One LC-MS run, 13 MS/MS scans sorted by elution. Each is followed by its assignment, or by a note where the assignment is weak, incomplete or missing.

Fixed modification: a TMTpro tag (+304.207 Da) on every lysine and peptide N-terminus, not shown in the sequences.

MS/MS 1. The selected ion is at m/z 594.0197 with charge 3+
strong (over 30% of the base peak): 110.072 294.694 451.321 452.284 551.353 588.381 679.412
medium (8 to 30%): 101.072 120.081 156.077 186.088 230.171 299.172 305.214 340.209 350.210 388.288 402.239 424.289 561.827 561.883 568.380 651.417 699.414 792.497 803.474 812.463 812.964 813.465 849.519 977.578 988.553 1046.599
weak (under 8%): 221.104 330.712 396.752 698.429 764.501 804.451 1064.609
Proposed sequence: FVQLGQSQHK [99%]
Calculated mass: 1779.0288 Da
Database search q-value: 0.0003
Species: Mus musculus
Order not shown by the fragments: none
Assigned peaks:
y1 451.321
y2 588.381
y2^2+ 294.694
y4 803.474
y4^2+ 402.239
y6 988.553
b1 452.284
b2 551.353
b3 679.412
b4 792.497
b5 849.519
b6 977.578
b7 1064.609
y3-H2O 698.429
y3-NH3 699.414
y3-NH3^2+ 350.210
b7-H2O 1046.599
a1 424.289
a3 651.417
a4 764.501
GQ internal 186.088
QLG internal 299.172
imm Q 101.072
imm H 110.072
imm F 120.081
cleaved tag 305.214

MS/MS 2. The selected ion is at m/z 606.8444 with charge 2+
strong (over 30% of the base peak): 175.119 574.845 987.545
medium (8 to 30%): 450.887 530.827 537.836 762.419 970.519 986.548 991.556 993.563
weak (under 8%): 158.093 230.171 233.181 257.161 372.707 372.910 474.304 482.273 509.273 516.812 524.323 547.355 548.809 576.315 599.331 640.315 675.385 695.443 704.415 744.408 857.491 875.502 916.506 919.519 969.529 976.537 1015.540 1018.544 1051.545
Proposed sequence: GM[Oxidation]MVSLVR [90%]
Calculated mass: 1211.6691 Da
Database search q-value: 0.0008
Species: Mus musculus
Order not shown by the fragments: G1-M2, S5-V7
Assigned peaks:
y1 175.119
y4 474.304
y6 704.415
b2 509.273
b3 640.315
y1-NH3 158.093
y2-NH3 257.161
b3-CH4SO 576.315
b4-CH4SO 675.385
b5-CH4SO 762.419
b6-CH4SO 875.502
parent-CH4SO^2+ 574.845

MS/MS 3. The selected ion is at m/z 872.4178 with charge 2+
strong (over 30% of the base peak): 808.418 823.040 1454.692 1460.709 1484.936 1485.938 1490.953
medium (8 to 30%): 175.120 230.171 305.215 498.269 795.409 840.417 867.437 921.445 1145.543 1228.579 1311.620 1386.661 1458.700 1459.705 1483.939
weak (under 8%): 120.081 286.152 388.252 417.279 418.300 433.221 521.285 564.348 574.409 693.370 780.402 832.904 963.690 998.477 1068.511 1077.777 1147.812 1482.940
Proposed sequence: M[Oxidation]M[Oxidation]FMSSATAFQR [90%]
Calculated mass: 1742.8115 Da
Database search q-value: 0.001
Species: Mus musculus
Order not shown by the fragments: M1-M2, A7-T8, A9-Q11
Assigned peaks:
y1 175.120
y4 521.285
y6 693.370
y7 780.402
y8 867.437
y9 998.477
y10 1145.543
y2-NH3 286.152
y3-NH3 433.221
y11-CH4SO 1228.579
parent-CH4SO^2+ 840.417
imm F 120.081
cleaved tag 305.215

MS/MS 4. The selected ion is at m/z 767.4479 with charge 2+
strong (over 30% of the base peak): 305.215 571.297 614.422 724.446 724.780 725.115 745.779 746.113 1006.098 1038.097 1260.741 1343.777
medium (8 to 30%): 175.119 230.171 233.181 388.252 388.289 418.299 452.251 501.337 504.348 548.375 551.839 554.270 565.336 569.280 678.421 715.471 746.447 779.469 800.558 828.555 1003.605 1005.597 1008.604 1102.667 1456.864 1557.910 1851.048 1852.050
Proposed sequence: IFYNSGPK [45%] or ISTGRLGSPWR [10%]
Different peptides fit this precursor.
Assigned peaks for the first candidate:
y2 548.375
b1 418.299
cleaved tag 305.215

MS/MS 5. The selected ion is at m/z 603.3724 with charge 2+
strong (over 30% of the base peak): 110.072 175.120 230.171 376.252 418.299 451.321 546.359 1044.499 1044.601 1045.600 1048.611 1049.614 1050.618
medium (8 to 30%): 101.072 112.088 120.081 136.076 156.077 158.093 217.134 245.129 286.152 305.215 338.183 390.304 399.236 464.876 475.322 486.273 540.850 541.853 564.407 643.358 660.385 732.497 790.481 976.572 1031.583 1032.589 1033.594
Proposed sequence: LQPFLQR [95%]
Calculated mass: 1204.7253 Da
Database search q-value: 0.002
Species: Mus musculus
Order not shown by the fragments: P3-F4, L5-Q6
Assigned peaks:
y1 175.120
y5 660.385
b1 418.299
b2 546.359
b4 790.481
y1-NH3 158.093
y2-NH3 286.152
y3-NH3 399.236
y5-NH3 643.358
a1 390.304
QPFL internal 486.273
imm Q 101.072
imm R-NH3 112.088
imm F 120.081
cleaved tag 305.215

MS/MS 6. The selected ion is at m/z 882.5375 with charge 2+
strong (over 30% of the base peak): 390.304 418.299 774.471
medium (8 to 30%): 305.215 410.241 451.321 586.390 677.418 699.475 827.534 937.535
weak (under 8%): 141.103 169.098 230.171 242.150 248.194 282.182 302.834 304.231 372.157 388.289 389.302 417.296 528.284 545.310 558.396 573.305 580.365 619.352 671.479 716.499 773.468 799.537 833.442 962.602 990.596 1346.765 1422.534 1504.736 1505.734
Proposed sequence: IPALQYPPEK [99%]
Calculated mass: 1763.0479 Da
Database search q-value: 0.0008
Species: Mus musculus
Order not shown by the fragments: P2-A3
Assigned peaks:
y1 451.321
y2 580.365
y3 677.418
y4 774.471
y5 937.535
y9 1346.765
b1 418.299
b3 586.390
b4 699.475
b5 827.534
b6 990.596
a1 390.304
a3 558.396
a4 671.479
a5 799.537
a6 962.602
PA-CO internal 141.103
PA internal 169.098
LQ internal 242.150
PAL internal 282.182
PALQ internal 410.241
PALQY internal 573.305
cleaved tag 305.215

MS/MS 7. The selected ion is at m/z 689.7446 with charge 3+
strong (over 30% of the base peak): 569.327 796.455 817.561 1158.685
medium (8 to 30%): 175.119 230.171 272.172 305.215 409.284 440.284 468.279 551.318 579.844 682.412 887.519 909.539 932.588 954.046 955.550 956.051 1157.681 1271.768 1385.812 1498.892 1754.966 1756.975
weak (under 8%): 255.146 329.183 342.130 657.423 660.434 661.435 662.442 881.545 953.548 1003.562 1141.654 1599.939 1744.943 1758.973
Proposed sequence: YTINIPEDLKPR [99%]
Calculated mass: 2066.2021 Da
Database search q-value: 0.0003
Species: Mus musculus
Order not shown by the fragments: P6-E7, L9-K10
Assigned peaks:
y1 175.119
y2 272.172
y4 817.561
y4^2+ 409.284
y5 932.588
y7 1158.685
y7^2+ 579.844
y8 1271.768
y9 1385.812
y10 1498.892
y11 1599.939
b1 468.279
b2 569.327
b3 682.412
b4 796.455
b5 909.539
y2-NH3 255.146
y7-NH3 1141.654
b2-H2O 551.318
a1 440.284
a5 881.545
TIN internal 329.183
PED internal 342.130
PEDLK internal 887.519
cleaved tag 305.215

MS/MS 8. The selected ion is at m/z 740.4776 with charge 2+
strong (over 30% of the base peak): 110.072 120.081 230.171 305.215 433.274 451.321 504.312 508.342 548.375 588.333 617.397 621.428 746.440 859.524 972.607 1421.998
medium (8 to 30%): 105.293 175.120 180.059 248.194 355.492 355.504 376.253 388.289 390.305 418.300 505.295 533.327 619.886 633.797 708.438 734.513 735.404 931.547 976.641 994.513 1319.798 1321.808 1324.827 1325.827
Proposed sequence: QALELLGK [99%]
Calculated mass: 1478.9318 Da
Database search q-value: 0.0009
Species: Mus musculus
Order not shown by the fragments: none
Assigned peaks:
y1 451.321
y2 508.342
y3 621.428
y4 734.513
y6 976.641
b1 433.274
b2 504.312
b3 617.397
b4 746.440
b5 859.524
b6 972.607
cleaved tag 305.215

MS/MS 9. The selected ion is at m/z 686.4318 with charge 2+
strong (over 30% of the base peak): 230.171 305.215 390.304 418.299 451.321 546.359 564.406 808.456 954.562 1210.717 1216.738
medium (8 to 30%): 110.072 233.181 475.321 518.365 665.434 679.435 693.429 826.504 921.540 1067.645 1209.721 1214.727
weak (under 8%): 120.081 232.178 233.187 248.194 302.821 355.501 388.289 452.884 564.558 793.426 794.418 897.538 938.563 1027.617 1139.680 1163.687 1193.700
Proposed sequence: LGAFDLK [95%]
Calculated mass: 1370.8419 Da
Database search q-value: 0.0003
Order not shown by the fragments: none
Assigned peaks:
y1 451.321
y2 564.406
y3 679.435
y4 826.504
y5 897.538
y6 954.562
b1 418.299
b2 475.321
b3 546.359
b4 693.429
b5 808.456
b6 921.540
a1 390.304
a3 518.365
a4 665.434
imm F 120.081
cleaved tag 305.215

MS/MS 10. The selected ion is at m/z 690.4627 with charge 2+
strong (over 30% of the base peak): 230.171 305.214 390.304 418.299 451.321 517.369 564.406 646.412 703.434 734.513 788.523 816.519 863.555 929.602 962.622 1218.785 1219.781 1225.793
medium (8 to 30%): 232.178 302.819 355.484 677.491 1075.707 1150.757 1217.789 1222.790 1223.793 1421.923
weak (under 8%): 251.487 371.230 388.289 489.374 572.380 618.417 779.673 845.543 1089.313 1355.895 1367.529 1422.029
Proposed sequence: IVEGILK [99%]
Calculated mass: 1378.9045 Da
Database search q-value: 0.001
Species: Mus musculus
Order not shown by the fragments: none
Assigned peaks:
y1 451.321
y2 564.406
y3 677.491
y4 734.513
y5 863.555
y6 962.622
b1 418.299
b2 517.369
b3 646.412
b4 703.434
b5 816.519
b6 929.602
y5-H2O 845.543
a1 390.304
a2 489.374
a3 618.417
a5 788.523
cleaved tag 305.214

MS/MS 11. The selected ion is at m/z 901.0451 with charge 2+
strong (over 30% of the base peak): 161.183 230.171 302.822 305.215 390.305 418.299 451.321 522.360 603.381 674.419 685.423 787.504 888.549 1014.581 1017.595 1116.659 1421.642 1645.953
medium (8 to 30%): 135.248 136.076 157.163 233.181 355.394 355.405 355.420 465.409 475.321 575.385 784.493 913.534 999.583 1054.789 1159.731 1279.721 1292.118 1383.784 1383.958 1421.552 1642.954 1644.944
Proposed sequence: LGQALTEVYAK [99%]
Calculated mass: 1800.0642 Da
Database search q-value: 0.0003
Species: Mus musculus
Order not shown by the fragments: none
Assigned peaks:
y1 451.321
y2 522.360
y3 685.423
y4 784.493
y5 913.534
y6 1014.581
y10 1383.784
b1 418.299
b2 475.321
b3 603.381
b4 674.419
b5 787.504
b6 888.549
b7 1017.595
b8 1116.659
b9 1279.721
b7-H2O 999.583
a1 390.305
a3 575.385
imm Y 136.076
cleaved tag 305.215

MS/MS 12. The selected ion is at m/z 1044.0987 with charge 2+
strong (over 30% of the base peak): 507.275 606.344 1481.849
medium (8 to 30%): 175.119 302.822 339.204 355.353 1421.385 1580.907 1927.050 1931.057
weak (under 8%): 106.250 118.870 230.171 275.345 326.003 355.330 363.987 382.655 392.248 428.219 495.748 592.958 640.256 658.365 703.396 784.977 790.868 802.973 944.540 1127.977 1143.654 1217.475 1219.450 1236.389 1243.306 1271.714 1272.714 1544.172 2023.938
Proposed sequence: SDVPIQLLSATNQIQR [99%]
Calculated mass: 2086.1707 Da
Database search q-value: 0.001
Species: Mus musculus
Order not shown by the fragments: L7-T11, N12-Q15
Assigned peaks:
y1 175.119
y5 658.365
y10 1143.654
y11 1271.714
y13 1481.849
y14 1580.907
b1 392.248
b2 507.275
b3 606.344
b4 703.396
b6 944.540
PIQ internal 339.204
y11 13C 1272.714

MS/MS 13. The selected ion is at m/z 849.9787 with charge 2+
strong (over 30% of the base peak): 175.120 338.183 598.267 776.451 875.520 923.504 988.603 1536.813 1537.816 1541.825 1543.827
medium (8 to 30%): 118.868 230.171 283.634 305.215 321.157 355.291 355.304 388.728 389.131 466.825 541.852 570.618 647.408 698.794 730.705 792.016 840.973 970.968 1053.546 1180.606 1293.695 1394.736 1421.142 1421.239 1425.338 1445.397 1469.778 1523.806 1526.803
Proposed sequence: TLQEVLIMEYR [99%]
Calculated mass: 1697.9347 Da
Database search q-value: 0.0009
Species: Mus musculus
Order not shown by the fragments: M8-E9
Assigned peaks:
y1 175.120
y2 338.183
y4 598.267
y7 923.504
y9 1180.606
y10 1293.695
b3 647.408
b4 776.451
b5 875.520
b6 988.603
y2-NH3 321.157
parent-H2O^2+ 840.973
cleaved tag 305.215

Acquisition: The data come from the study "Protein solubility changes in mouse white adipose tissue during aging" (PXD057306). Sampled organism(s): Mus musculus. The study examines how protein solubility (the insoluble proteome) changes in mouse white adipose tissue with aging. Soluble and insoluble tissue fractions were labeled with 18-plex TMT, pooled into one mix, and analyzed as a series of basic pH reverse phase fractions. Conditions of this sample: run type: fraction series; material: white adipose tissue; fraction: basic pH reverse phase fraction 40. Digestion protease: trypsin. The peptide ions were fragmented by HCD; the mass spectrometer was Q Exactive HF.